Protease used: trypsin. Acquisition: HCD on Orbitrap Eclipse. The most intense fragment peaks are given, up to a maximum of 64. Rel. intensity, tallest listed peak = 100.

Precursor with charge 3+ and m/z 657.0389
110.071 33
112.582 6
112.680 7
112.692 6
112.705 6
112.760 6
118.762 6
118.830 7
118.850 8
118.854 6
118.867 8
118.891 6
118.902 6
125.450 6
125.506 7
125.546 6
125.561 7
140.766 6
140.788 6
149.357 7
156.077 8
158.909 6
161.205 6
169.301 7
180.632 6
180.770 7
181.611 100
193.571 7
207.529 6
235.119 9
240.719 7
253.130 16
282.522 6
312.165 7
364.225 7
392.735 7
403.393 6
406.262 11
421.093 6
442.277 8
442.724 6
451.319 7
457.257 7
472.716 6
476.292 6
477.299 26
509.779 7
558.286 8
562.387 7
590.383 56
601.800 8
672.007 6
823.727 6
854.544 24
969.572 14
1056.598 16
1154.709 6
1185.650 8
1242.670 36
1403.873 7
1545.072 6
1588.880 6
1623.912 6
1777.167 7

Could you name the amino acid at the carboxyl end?
The residue is arginine (R).

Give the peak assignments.
| m/z | ion |
|---|---|
| 110.071 | Imm-H |
| 312.165 | y(3)-NH3 |
| 364.225 | b(4) 2+ |
| 392.735 | b(5) 2+ |
| 406.262 | b(1) |
| 442.277 | y(4) |
| 457.257 | b(6) 2+ |
| 477.299 | b(2) |
| 558.286 | b(8) 2+ |
| 562.387 | a(3) |
| 590.383 | b(3) |
| 601.800 | b(9) 2+ |
| 854.544 | y(8) |
| 969.572 | y(9) |
| 1056.598 | y(10) |
| 1185.650 | y(11) |
| 1242.670 | y(12) |

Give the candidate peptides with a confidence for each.
* (+304.21)-TALHGESN(+0.98)SVLIIGPR, probability 99%